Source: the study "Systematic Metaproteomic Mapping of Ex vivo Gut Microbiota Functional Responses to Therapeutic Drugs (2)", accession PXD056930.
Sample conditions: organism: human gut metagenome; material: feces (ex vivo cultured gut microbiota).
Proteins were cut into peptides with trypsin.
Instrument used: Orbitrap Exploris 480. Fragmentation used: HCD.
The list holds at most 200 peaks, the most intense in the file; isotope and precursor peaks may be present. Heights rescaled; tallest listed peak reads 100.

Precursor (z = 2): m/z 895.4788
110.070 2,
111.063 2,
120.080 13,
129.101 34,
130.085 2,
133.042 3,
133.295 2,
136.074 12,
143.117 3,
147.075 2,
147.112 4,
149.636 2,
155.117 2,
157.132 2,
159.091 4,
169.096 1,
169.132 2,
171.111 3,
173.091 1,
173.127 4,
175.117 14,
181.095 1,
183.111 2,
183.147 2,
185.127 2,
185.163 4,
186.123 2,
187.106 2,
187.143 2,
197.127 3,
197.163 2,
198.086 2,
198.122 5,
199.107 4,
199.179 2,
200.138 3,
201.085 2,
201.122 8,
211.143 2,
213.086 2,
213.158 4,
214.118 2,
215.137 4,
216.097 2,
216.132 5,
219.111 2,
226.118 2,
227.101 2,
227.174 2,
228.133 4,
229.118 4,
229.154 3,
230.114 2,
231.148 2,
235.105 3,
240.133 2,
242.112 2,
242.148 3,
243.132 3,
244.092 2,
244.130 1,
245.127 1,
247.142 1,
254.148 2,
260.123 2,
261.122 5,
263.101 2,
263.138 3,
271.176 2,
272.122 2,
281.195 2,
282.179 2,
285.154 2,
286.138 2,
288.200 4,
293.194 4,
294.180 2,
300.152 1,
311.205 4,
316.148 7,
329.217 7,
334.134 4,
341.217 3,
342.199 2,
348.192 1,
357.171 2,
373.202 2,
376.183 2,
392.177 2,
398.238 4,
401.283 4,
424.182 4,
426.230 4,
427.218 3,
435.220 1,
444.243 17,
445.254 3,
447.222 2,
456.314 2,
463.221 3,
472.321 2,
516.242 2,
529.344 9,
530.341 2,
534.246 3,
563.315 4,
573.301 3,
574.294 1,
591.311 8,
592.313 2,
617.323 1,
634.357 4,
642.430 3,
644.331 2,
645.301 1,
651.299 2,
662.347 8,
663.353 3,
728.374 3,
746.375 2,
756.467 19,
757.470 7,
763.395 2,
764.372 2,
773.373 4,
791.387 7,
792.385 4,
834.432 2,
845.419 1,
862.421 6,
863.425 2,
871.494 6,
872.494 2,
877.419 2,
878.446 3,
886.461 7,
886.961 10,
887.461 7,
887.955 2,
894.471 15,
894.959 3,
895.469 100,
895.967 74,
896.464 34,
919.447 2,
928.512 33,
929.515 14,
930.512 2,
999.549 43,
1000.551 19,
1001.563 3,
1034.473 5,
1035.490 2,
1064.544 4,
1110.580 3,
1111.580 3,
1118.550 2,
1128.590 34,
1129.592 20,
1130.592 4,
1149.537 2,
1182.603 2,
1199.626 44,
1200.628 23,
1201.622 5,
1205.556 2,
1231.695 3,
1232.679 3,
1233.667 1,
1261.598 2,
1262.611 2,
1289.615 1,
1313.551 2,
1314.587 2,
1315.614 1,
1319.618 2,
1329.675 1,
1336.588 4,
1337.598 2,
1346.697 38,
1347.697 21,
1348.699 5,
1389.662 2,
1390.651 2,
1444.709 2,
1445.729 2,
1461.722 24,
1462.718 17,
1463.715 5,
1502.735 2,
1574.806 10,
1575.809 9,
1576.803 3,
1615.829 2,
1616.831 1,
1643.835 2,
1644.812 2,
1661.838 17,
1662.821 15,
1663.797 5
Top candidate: KSLDFAEAGDNIGALLR - high, 99%
Formula: C78H128N22O26
Calculated mass: 1788.9370 Da
Error: +3.4 ppm
Matched intensity: 76%
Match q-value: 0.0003
Precursor neutral mass: 1788.943 Da
Stretches of unproven order: none
Fragment ions: prec²⁺ (895.469), prec²⁺ iso1 (895.967), y12 (1199.626), y10 (999.549), y13 (1346.697), y11 (1128.590), prec²⁺ iso2 (896.464), y9 (928.512), y14 (1461.722), y12 iso1 (1200.628), y13 iso1 (1347.697), y11 iso1 (1129.592), y7 (756.467), y10 iso1 (1000.551), y16 (1661.838), b4 (444.243), y14 iso1 (1462.718), y1 (175.117), y9 iso1 (929.515), immonium F (120.080), y15 (1574.806), prec-NH3²⁺ (886.961), y5 (529.344), y15 iso1 (1575.809), b5 (591.311), int SL (201.122), b6 (662.347), int SLD (316.148), b3 (329.217), b7 (791.387), y7 iso1 (757.470), prec-H2O²⁺ (886.461), prec-NH3²⁺ iso1 (887.461), b8 (862.421), y8 (871.494), b2 (216.132), y12 iso2 (1201.622), b10 (1034.473), y14 iso2 (1463.715), y13 iso2 (1348.699), b2-H2O (198.122), int LD (229.118), int NI (228.133), b7 iso1 (792.385), b4-H2O (426.230), b2-NH3 (199.107), y2 (288.200), b3-H2O (311.205), int SL-CO (173.127), y3 (401.283), a5 (563.315), y11 iso2 (1130.592), b7-H2O (773.373), y11-H2O (1110.580), int IG (171.111), y6 (642.430), b4-NH3 (427.218), y15 iso2 (1576.803), y10 iso2 (1001.563), y11-H2O iso1 (1111.580), b5-H2O (573.301), int NI-CO (200.138), int DF-CO (235.105), b6 iso1 (663.353), int IGA (242.148), int IG-CO (143.117), int LDFA (447.222), y9 iso2 (930.512), b5 iso1 (592.313), int DF (263.101), b12 (1261.598), int FA (219.111), b13-NH3²⁺ (651.299), y4 (472.321), int AL (185.127), b8 iso1 (863.425), y2-NH3 (271.176), y8 iso1 (872.494), int AE (201.085), y14-NH3 (1444.709), int AGD (244.092), int LDF (376.183), b14 (1389.662), int LL (227.174), y16-NH3 (1644.812), a8 (834.432), int AL-CO (157.132), b6-H2O (644.331), b15 (1502.735), b9 (919.447), int SL-H2O (183.111), a7 (763.395), b12 iso1 (1262.611), b16 (1615.829), y12-NH3 (1182.603), y16-H2O (1643.835), int NIG (285.154), prec-NH3²⁺ iso2 (887.955), int AEA (272.122), int LL-CO (199.179), y13-NH3 (1329.675), b16 iso1 (1616.831), int AE-CO (173.091)